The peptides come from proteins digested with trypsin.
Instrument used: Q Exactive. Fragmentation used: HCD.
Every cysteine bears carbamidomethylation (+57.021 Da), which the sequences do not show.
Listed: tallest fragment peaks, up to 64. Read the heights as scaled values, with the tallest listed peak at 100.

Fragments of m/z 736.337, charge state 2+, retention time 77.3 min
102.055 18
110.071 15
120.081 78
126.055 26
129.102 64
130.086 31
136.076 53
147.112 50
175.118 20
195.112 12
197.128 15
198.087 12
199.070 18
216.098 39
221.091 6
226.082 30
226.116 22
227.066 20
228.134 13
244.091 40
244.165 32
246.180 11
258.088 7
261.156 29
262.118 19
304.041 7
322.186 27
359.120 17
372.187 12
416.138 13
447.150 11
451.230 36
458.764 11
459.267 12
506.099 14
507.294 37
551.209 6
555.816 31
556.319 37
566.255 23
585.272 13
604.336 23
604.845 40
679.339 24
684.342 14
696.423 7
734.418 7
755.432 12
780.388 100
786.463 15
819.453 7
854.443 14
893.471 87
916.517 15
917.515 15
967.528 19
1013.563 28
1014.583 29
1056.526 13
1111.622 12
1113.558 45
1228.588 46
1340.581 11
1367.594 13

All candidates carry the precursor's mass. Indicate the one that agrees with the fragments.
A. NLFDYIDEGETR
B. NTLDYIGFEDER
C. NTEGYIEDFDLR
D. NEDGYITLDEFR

D, that is, NEDGYITLDEFR. Matched b and y ions per candidate: 2 for A, 2 for B, 2 for C and 13 for D.

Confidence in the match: 0.99
Fragment ions:
102.055 → imm E
120.081 → imm F
136.076 → imm Y
175.118 → y1
216.098 → a2
221.091 → int(GY)
226.082 → b2-H2O
227.066 → b2-NH3
244.091 → b2
322.186 → y2
359.120 → b3
416.138 → b4
451.230 → y3
566.255 → y4
679.339 → y5
780.388 → y6
893.471 → y7
1056.526 → y8
1113.558 → y9
1228.588 → y10
1340.581 → y11-NH3